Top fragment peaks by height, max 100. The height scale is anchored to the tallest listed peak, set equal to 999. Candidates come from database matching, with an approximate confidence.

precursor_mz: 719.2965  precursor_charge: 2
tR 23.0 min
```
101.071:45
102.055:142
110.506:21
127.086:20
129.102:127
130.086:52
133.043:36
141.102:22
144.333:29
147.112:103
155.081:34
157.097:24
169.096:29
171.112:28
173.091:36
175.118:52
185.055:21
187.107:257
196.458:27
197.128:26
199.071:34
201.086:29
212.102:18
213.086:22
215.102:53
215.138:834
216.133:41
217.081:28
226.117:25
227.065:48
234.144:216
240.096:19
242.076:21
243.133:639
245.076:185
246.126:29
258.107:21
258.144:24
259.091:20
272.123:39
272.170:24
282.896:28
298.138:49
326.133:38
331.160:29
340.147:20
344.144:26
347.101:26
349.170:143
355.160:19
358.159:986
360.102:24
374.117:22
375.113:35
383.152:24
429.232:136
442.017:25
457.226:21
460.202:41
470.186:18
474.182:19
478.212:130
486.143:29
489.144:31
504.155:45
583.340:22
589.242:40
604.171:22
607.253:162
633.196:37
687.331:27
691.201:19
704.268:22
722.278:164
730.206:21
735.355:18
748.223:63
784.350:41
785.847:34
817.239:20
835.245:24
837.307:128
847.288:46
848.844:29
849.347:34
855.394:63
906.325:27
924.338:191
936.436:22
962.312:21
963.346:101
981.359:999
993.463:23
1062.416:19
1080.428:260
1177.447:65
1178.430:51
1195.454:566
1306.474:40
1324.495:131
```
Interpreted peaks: 147.112 is y1 +K; 234.144 is y2 +S; 349.170 is y3 +D; 478.212 is y4 +E; 607.253 is y5 +E; 722.278 is y6 +D; 837.307 is y7 +D; 924.338 is y8 +S; 981.359 is y9 +G; 1080.428 is y10 +V; 1195.454 is y11 +D; 1324.495 is y12 +E; 243.133 is b2 +IE; 358.159 is b3 +D; 457.226 is b4 +V; 129.102 is y1-18; 130.086 is y1-17; 216.133 is y2-18; 331.160 is y3-18; 460.202 is y4-18; 589.242 is y5-18; 704.268 is y6-18; 906.325 is y8-18; 963.346 is y9-18; 1062.416 is y10-18; 1177.447 is y11-18; 1178.430 is y11-17; 1306.474 is y12-18; 340.147 is b3-18; 215.138 is a2; 429.232 is a4; 157.097 is internal-VG; 187.107 is internal-DV-28; 215.102 is internal-DV; 217.081 is internal-ED-28; 227.065 is internal-ED-18; 245.076 is internal-ED; 259.091 is internal-EE; 272.123 is internal-DVG; 326.133 is internal-EDV-18; 344.144 is internal-EDV; 360.102 is internal-DDE; 374.117 is internal-DEE; 375.113 is internal-GSDD; 489.144 is internal-DDEE; 102.055 is imm E
Assignment: IEDVGSDDEEDSK
Match probability: 99%
Lower-ranked matches: -
Elemental formula: C56H88N14O30 | Precursor error: -0.4 ppm | Bond coverage: 12 of 12 | Measured neutral mass: 1436.578 Da

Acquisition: The sample was taken from Sparus aurata. Sample conditions: material: skin mucus; treatment: hypoxia. Peptides were produced with trypsin as the protease. The mass spectrometer used for acquisition was Q Exactive.